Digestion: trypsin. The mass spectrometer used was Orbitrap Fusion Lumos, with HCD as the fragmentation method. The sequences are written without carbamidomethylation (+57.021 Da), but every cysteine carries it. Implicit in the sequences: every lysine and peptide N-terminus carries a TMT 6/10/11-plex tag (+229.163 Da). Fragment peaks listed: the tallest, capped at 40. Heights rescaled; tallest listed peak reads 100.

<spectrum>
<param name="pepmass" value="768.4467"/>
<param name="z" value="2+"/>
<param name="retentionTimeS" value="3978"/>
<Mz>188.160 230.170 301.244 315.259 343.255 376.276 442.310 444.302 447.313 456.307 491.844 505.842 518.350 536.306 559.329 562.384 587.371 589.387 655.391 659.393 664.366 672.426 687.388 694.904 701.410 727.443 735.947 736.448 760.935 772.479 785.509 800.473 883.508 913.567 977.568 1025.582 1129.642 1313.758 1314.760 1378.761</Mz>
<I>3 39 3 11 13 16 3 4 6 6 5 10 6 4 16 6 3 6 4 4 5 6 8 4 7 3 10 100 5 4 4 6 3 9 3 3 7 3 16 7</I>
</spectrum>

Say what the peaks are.
y1 +K 376.276
y2 +A 447.313
y3 +A 518.350
y4 +A 589.387
y8 977.568
b1 +I 343.255
b2 +T 444.302
b3 +D 559.329
b5 +GA 687.388
b6 +L 800.473
y5-CH4SO 672.426
y6-CH4SO 785.509
y8-CH4SO 913.567
y10-CH4SO 1129.642
b7-CH4SO 883.508
b9-CH4SO 1025.582
a1 315.259
a5 659.393
a6 772.479
precursor-CH4SO²⁺ 736.448
whole tag 230.170

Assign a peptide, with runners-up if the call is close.
1. ITDGALM(ox)AAAK (firm)

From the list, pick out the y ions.
y1, y2, y3, y4 and y8.

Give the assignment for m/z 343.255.
Ion b1 is the peak at m/z 343.255: the first residue (I), charge 1+.